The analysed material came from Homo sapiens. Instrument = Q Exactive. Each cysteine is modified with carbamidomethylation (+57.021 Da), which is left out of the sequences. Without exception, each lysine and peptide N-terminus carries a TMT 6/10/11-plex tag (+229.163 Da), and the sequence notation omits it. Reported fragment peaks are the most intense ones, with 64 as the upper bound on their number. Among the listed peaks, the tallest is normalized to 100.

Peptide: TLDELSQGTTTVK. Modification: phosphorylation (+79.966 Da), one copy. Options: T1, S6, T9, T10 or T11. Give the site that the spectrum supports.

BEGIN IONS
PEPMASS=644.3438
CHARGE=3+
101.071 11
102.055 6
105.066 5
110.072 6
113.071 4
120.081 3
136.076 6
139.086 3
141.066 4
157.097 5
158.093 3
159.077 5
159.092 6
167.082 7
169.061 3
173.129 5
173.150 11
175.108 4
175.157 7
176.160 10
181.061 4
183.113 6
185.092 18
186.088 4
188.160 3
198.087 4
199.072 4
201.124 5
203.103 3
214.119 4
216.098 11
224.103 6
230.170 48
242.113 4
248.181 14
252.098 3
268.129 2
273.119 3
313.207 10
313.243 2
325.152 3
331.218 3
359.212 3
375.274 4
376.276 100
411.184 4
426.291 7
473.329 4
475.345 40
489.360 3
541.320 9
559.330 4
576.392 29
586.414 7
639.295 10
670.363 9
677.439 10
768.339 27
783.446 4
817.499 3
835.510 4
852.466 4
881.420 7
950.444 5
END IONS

Compatible with b3 at 639.295, b4 at 768.339 and b5 at 881.420: T1. Not compatible: S6. The signal assigned to b3 at 639.295, b4 at 768.339 and b5 at 881.420 is compatible with T1 and not with T9. b3 at 639.295, y4 at 677.439 and b4 at 768.339 can be explained by T1 but not by T10. The site turns out to be T1: T[Phospho]LDELSQGTTTVK.

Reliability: confident, 99%
Fragment matches:
* 376.276 = y1
* 230.170 = tag ion
* 475.345 = y2
* 576.392 = y3
* 768.339 = b4
* 185.092 = internal TT-H2O
* 216.098 = internal SQ
* 101.071 = imm. Q
* 639.295 = b3
* 677.439 = y4
* 670.363 = b4-H3PO4
* 541.320 = b3-H3PO4
* 426.291 = b2-H3PO4
* 881.420 = b5
* 102.055 = imm. E
* 183.113 = internal LS-H2O
* 159.077 = internal GT
* 950.444 = b6-H2O
* 201.124 = internal LS
* 173.129 = internal LS-CO
* 783.446 = b5-H3PO4
* 198.087 = internal SQ-H2O
* 186.088 = internal QG
* 411.184 = b1
* 835.510 = y6
* 141.066 = internal GT-H2O
* 175.108 = internal TT-CO
* 817.499 = y6-H2O
* 203.103 = internal TT
* 158.093 = internal QG-CO
* 273.119 = internal SQG